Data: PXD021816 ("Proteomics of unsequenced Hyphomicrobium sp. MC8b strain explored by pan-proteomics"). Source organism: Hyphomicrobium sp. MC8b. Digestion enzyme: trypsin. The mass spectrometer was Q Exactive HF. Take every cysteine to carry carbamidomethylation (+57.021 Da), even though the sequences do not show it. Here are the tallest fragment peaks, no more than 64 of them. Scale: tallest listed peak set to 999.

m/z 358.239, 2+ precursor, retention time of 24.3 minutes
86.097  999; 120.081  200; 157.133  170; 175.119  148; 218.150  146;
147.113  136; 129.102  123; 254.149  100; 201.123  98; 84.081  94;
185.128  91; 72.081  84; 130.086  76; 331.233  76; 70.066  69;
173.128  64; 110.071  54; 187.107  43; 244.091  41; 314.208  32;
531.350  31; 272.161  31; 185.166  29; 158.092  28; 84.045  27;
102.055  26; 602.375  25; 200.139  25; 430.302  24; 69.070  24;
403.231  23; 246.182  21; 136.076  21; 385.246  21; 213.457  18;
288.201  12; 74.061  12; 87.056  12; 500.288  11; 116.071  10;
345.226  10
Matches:
* LATVIAK (99%)
Mods: none | Share of listed intensity explained: 72% | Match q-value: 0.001
Marked peaks:
86.097  999 (imm L/I); 120.081  200 (none); 157.133  170 (a2); 175.119  148 (none); 218.150  146 (y2);
147.113  136 (y1); 129.102  123 (y1-H2O); 254.149  100 (internal ATV-H2O); 201.123  98 (y2-NH3); 84.081  94 (imm K-NH3);
185.128  91 (b2); 72.081  84 (imm V); 130.086  76 (y1-NH3); 331.233  76 (y3); 70.066  69 (none);
173.128  64 (none); 110.071  54 (none); 187.107  43 (none); 244.091  41 (none); 314.208  32 (y3-NH3);
531.350  31 (y5); 272.161  31 (internal ATV); 185.166  29 (none); 158.092  28 (none); 84.045  27 (none);
102.055  26 (none); 602.375  25 (none); 200.139  25 (y2-H2O); 430.302  24 (y4); 69.070  24 (none);
403.231  23 (none); 246.182  21 (none); 136.076  21 (none); 385.246  21 (b4); 213.457  18 (none);
288.201  12 (none); 74.061  12 (imm T); 87.056  12 (none); 500.288  11 (none); 116.071  10 (none);
345.226  10 (none)